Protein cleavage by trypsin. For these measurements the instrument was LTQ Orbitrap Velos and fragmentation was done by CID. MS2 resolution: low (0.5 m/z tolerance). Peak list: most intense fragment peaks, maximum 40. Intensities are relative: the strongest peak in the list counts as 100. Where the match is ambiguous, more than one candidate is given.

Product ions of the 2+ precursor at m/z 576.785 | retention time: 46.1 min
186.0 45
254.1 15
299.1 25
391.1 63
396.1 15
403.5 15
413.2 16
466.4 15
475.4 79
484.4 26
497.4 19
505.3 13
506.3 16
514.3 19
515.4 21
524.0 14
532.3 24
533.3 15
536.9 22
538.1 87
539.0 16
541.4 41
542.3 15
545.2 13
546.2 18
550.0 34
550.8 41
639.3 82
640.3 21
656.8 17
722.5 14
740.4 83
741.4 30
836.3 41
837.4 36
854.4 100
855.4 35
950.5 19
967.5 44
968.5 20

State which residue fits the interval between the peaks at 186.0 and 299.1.
gap=113.1; residue=leucine or isoleucine (L/I); residue mass=113.1

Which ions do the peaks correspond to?
186.0	b2
299.1	b3
391.1	y3
396.1	b4-NH3
413.2	b4
484.4	y8^2
514.3	b5
532.3	y9-H2O^2
538.1	y4
539.0	y4 M+1
541.4	y9^2
639.3	y5
640.3	y5 M+1
740.4	y6
741.4	y6 M+1
854.4	y7
855.4	y7 M+1
950.5	y8-NH3 or a9
967.5	y8
968.5	y8 M+1

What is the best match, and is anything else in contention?
ANLNTTFSER (confidence 99%)